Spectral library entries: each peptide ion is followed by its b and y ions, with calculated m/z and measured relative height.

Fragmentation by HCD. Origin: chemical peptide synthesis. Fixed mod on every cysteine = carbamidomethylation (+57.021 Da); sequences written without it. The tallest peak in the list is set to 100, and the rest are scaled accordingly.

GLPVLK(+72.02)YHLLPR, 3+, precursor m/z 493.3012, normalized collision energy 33
171.113	12	b2
175.119	12	y1
268.166	3	b3
272.172	38	y2
318.203	13	y5^2+
385.256	32	y3
399.735	9	y6^2+
498.340	44	y4
499.793	39	y7^2+
547.324	1	b9^2+
556.335	100	y8^2+
605.869	46	y9^2+
635.399	51	y5
654.395	29	y10^2+
798.462	75	y6
998.578	39	y7
1111.662	32	y8
1210.731	7	y9

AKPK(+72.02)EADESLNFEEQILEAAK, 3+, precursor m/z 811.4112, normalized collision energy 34
147.113	57	y1
200.139	54	b2
218.150	43	y2
289.187	68	y3
297.192	4	b3
418.230	75	y4
497.308	16	b4
514.748	8	b9^2+
531.314	94	y5
589.309	5	y10^2+
626.351	19	b5
644.398	60	y6
697.388	12	b6
701.846	8	b12^2+
772.456	46	y7
810.909	5	y14^2+
901.499	100	y8
941.457	30	b8
1028.490	76	b9
1030.542	95	y9
1141.573	38	b10
1143.560	9	b20^2+
1177.610	55	y10
1255.616	40	b11
1291.653	42	y11
1402.685	8	b12
1660.770	5	b14

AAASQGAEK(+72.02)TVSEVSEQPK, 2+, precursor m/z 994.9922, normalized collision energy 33
143.081	53	b2
147.113	14	y1
214.119	43	b3
244.166	77	y2
372.224	32	y3
588.299	72	y5
687.367	39	y6
888.437	61	y16^2+
903.442	100	y8
1002.510	62	y9
1103.558	74	y10
1303.674	55	y11
1432.717	42	y12
1560.775	91	y14

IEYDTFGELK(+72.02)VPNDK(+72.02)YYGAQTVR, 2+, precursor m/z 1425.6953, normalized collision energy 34
175.119	5	y1
243.134	5	b2
274.187	1	y2
375.235	3	y3
503.294	3	y4
521.224	2	b4
574.331	1	y5
622.272	1	b5
631.352	6	y6
769.340	2	b6
794.416	7	y7
826.362	3	b7
955.404	6	b8
957.479	4	y8
1068.488	3	b9
1157.595	19	y9
1268.604	2	b10
1272.622	2	y10
1386.665	3	y11
1483.718	100	y12
1582.786	16	y13
1782.902	10	y14
1895.986	4	y15